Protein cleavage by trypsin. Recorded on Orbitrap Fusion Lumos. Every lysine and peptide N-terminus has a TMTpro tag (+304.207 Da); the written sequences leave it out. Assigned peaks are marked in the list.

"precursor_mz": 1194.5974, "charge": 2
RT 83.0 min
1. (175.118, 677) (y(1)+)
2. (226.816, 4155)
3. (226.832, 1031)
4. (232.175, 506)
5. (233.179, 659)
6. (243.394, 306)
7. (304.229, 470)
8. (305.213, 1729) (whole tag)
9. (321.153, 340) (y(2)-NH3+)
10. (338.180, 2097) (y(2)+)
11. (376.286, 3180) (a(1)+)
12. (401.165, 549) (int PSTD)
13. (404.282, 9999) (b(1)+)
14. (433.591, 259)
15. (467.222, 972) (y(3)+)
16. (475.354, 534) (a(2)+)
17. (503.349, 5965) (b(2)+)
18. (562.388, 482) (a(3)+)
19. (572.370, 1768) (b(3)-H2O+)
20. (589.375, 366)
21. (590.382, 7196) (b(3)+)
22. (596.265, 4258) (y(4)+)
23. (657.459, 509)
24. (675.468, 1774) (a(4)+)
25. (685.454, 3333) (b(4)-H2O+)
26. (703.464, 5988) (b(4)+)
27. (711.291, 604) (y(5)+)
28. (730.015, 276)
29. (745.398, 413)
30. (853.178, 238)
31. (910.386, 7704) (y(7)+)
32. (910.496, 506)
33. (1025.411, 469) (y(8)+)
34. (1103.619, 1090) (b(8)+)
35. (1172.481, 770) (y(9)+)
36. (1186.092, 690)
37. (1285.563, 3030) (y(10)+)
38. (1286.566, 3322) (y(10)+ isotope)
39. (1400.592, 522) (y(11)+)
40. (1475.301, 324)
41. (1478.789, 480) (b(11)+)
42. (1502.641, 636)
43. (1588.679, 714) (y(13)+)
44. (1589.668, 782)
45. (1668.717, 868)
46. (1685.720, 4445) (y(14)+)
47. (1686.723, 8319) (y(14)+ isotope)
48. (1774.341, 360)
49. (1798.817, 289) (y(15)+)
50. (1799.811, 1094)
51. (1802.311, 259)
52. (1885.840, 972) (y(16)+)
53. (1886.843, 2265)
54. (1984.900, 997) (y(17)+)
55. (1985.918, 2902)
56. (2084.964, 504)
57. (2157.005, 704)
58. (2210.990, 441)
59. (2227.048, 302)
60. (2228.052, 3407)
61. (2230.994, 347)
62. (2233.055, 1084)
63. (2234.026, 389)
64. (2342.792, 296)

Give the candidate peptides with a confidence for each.
1. VVSLPSTDIFDAQDEEYR (prob. 0.99)